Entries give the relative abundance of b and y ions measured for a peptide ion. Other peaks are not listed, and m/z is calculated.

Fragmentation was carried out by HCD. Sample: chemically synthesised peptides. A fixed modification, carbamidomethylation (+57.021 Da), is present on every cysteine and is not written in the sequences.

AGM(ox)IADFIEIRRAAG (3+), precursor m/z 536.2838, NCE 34
129.066	4.1 b(2)
147.076	0.7 y(2)
265.662	0.2 y(5)++
276.101	16.7 b(3)
322.204	14.0 y(6)++
374.215	1.6 y(4)
386.725	1.9 y(7)++
389.185	1.1 b(4)
443.267	3.3 y(8)++
460.222	0.3 b(5)
516.801	47.8 y(9)++
574.315	27.3 y(10)++
609.833	100.0 y(11)++
643.400	1.2 y(6)
666.375	84.3 y(12)++
730.888	0.6 b(13)++
739.893	4.8 y(13)++
768.404	4.8 y(14)++

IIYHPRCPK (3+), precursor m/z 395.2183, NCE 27
147.113	1.2 y(1)
227.175	5.5 b(2)
244.166	2.2 y(2)
329.179	4.5 y(5)++
397.708	33.5 y(6)++
404.196	1.1 y(3)
479.240	100.0 y(7)++
535.782	91.0 y(8)++
560.297	1.1 y(4)
657.350	80.7 y(5)
794.409	6.7 y(6)
957.472	0.8 y(7)

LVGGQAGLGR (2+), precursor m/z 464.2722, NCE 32
175.119	2.1 y(1)
213.160	11.0 b(2)
232.140	2.2 y(2)
270.181	1.3 b(3)
301.174	0.3 y(6)++
327.203	0.2 b(4)
329.685	0.2 y(7)++
345.224	0.9 y(3)
358.196	0.2 y(8)++
402.246	7.8 y(4)
407.730	1.1 y(9)++
455.261	0.4 b(5)
473.283	10.3 y(5)
526.298	0.1 b(6)
583.320	0.4 b(7)
601.342	2.8 y(6)
658.363	6.9 y(7)
715.385	100.0 y(8)
814.453	8.6 y(9)

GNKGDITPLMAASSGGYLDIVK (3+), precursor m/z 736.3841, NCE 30
147.113	17.8 y(1)
246.181	27.4 y(2)
359.265	15.2 y(3)
392.203	22.6 b(8)++
448.745	24.5 b(9)++
474.292	24.2 y(4)
514.266	38.2 b(10)++
549.784	34.2 b(11)++
585.299	37.7 b(6)
585.303	37.7 b(12)++
587.376	6.2 y(5)
628.819	4.8 b(13)++
686.347	46.2 b(7)
750.440	16.5 y(6)
783.400	5.6 b(8)
807.461	41.0 y(7)
864.483	96.2 y(8)
896.484	94.2 b(9)
951.515	64.7 y(9)
1027.524	31.5 b(10)
1038.547	100.0 y(10)
1098.561	17.7 b(11)
1109.584	49.0 y(11)
1169.598	7.4 b(12)
1180.621	29.1 y(12)
1311.661	8.1 y(13)

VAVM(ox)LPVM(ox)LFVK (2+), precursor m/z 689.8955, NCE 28
147.113	7.5 y(1)
171.113	25.8 b(2)
246.181	5.1 y(2)
270.181	19.5 b(3)
393.250	5.0 y(3)
417.217	28.4 b(4)
425.249	3.6 y(7)++
481.791	2.2 y(8)++
506.334	2.9 y(4)
530.301	16.8 b(5)
555.309	18.2 y(9)++
604.843	32.1 y(10)++
627.353	1.2 b(6)
640.361	5.6 y(11)++
653.369	3.6 y(5)
726.422	1.5 b(7)
752.438	3.7 y(6)
849.490	100.0 y(7)
873.457	1.2 b(8)
962.574	33.2 y(8)
986.541	1.3 b(9)
1109.610	21.4 y(9)
1133.610	1.1 b(10)
1208.678	4.3 y(10)
1232.678	0.8 b(11)
1279.715	0.8 y(11)

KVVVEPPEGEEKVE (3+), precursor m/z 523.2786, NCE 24
148.060	9.7 y(1)
228.171	2.1 b(2)
247.129	3.3 y(2)
278.179	2.8 b(5)++
317.158	1.0 y(5)++
326.705	15.7 b(6)++
327.239	3.6 b(3)
345.669	7.8 y(6)++
375.224	9.5 y(3)
375.231	9.5 b(7)++
426.307	13.7 b(4)
439.753	4.4 b(8)++
458.717	18.0 y(8)++
468.263	2.1 b(9)++
504.266	13.2 y(4)
507.243	100.0 y(9)++
532.785	0.9 b(10)++
555.350	80.1 b(5)
571.764	2.7 y(10)++
597.306	0.5 b(11)++
633.309	5.9 y(5)
652.403	34.8 b(6)
661.354	1.4 b(12)++
690.330	45.7 y(6)
710.888	8.9 b(13)++
819.373	17.0 y(7)
878.498	6.3 b(8)
916.426	19.5 y(8)
935.520	1.8 b(9)
1013.479	2.1 y(9)

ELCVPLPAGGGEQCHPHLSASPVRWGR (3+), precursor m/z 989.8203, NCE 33
175.119	11.0 y(1)
243.134	14.5 b(2)
403.165	59.6 b(3)
502.233	7.0 b(4)
599.286	4.9 b(5)
681.873	10.8 y(12)++
830.418	4.5 y(14)++
894.447	5.4 y(15)++
1044.501	9.8 y(19)++
1080.019	8.0 y(20)++
1128.546	57.6 y(21)++
1233.614	100.0 y(23)++
1283.148	5.9 y(24)++

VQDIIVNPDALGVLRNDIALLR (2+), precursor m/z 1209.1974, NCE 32
175.119	18.1 y(1)
288.203	2.6 y(2)
343.161	12.5 b(3)
456.245	11.3 b(4)
472.324	4.2 y(4)
569.329	8.9 b(5)
585.408	37.2 y(5)
668.398	3.5 b(6)
712.441	100.0 y(13)++
782.441	3.1 b(7)
818.481	12.7 y(15)++
875.502	6.1 y(16)++
925.036	3.2 y(17)++
981.578	4.1 y(18)++
1038.120	49.8 y(19)++
1095.634	3.1 y(20)++
1159.663	2.7 y(21)++
1423.874	8.5 y(13)
1832.986	10.0 b(17)

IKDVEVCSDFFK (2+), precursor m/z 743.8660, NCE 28
147.113	11.5 y(1)
242.186	36.4 b(2)
294.181	10.8 y(2)
357.213	26.6 b(3)
441.250	17.4 y(3)
456.282	11.4 b(4)
523.745	1.2 b(9)++
556.277	4.4 y(4)
585.324	11.8 b(5)
597.279	0.9 b(10)++
643.309	10.1 y(5)
684.393	11.5 b(6)
687.324	83.4 y(11)++
803.339	31.4 y(6)
844.423	3.2 b(7)
902.408	31.5 y(7)
931.455	1.1 b(8)
1031.450	45.0 y(8)
1046.482	8.2 b(9)
1130.519	27.4 y(9)
1193.551	6.3 b(10)
1245.546	100.0 y(10)
1340.619	5.0 b(11)
1373.641	2.3 y(11)

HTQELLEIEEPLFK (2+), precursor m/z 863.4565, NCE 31
147.113	24.7 y(1)
239.114	81.7 b(2)
294.181	54.3 y(2)
367.172	3.4 b(3)
407.265	3.3 y(3)
426.217	2.4 b(7)++
482.759	8.9 b(8)++
496.215	28.3 b(4)
504.318	100.0 y(4)
547.280	3.9 b(9)++
609.299	26.1 b(5)
633.361	18.8 y(5)
660.328	3.2 b(11)++
722.383	28.0 b(6)
762.403	22.9 y(6)
851.426	40.1 b(7)
875.487	23.3 y(7)
964.510	31.4 b(8)
1004.530	30.2 y(8)
1093.552	22.6 b(9)
1117.614	35.5 y(9)
1222.595	58.1 b(10)
1230.698	12.4 y(10)
1359.741	18.5 y(11)
1432.732	13.6 b(12)
1487.799	26.3 y(12)
1579.800	2.8 b(13)
1588.847	17.1 y(13)

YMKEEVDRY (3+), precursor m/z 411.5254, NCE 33
182.081	10.2 y(1)
212.107	0.8 b(3)++
276.642	0.6 y(4)++
295.111	1.2 b(2)
338.182	37.5 y(2)
453.209	58.1 y(3)
469.733	34.1 y(7)++
526.247	3.7 b(8)++
535.253	15.9 y(8)++
552.278	35.4 y(4)
681.320	47.4 y(5)
810.363	100.0 y(6)
938.458	13.8 y(7)

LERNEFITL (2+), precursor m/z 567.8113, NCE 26
132.102	11.0 y(1)
233.150	83.0 y(2)
243.134	1.4 b(2)
321.664	1.0 b(5)++
346.234	2.3 y(3)
395.198	11.1 b(6)++
399.235	1.1 b(3)
451.740	5.7 b(7)++
502.264	27.7 b(8)++
513.278	0.9 b(4)
642.321	8.4 b(5)
789.389	41.7 b(6)
892.489	2.0 y(7)
902.473	100.0 b(7)
1003.521	14.0 b(8)
1021.531	1.0 y(8)

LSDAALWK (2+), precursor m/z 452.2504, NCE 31
147.113	19.4 y(1)
201.123	40.0 b(2)
316.150	5.0 b(3)
333.192	46.5 y(2)
446.276	11.2 y(3)
458.225	11.4 b(5)
517.313	11.2 y(4)
588.350	21.9 y(5)
703.377	51.2 y(6)
790.409	100.0 y(7)